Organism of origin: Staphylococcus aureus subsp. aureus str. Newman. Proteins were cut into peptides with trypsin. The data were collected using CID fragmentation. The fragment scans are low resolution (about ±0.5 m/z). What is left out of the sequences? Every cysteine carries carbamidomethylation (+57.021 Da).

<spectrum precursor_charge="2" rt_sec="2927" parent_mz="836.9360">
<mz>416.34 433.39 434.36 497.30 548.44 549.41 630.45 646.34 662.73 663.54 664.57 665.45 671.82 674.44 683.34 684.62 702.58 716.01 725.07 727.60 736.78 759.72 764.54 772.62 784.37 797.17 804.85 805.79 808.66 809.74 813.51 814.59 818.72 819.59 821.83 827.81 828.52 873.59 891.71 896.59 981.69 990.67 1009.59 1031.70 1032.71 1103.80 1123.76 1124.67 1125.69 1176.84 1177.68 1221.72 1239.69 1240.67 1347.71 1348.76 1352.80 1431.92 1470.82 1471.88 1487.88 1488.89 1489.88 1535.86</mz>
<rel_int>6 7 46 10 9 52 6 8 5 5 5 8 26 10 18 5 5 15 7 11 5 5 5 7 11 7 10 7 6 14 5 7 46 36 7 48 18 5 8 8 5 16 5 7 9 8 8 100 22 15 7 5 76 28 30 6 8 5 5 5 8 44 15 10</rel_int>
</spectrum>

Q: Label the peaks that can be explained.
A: 434.36 is y3 +LK[+8.0142]R[+10.0083], 549.41 is y4 +D, 664.57 is y5 +D, 891.71 is y7 +NI, 990.67 is y8 +V, 1176.84 is y10 +GE, 497.30 is b4, 683.34 is b6 +GE, 896.59 is b8 +VN, 1009.59 is b9 +I, 1124.67 is b10 +D, 1239.69 is b11 +D, 1352.80 is b12 +L, 1488.89 is b13 +K[+8.0142], 416.34 is y3-H2O, 646.34 is y5-H2O, 873.59 is y7-H2O, 727.60 is y12-H2O++, 665.45 is b6-H2O, 764.54 is b7-H2O, 1221.72 is b11-H2O, 1470.82 is b13-H2O, 981.69 is a9, 827.81 is prec-H2O++, 1125.69 is b10 isotope, 1177.68 is y10 isotope, 1240.67 is b11 isotope, 1489.88 is b13 isotope

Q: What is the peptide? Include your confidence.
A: SNER[+10.0083]GEVNIDDLK[+8.0142]R[+10.0083]
Confidence in the match: very strong, 99%

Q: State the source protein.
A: Probable glycine dehydrogenase (decarboxylating) subunit 2 (gcvPB, A6QH79), residues 192 to 205.

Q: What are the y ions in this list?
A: y3, y4, y5, y7, y8 and y10.

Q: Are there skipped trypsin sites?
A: Zero missed sites.

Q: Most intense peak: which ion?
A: Assignment for m/z 1124.67: b10, i.e. the first 10 residues (SNERGEVNID), charge 1+.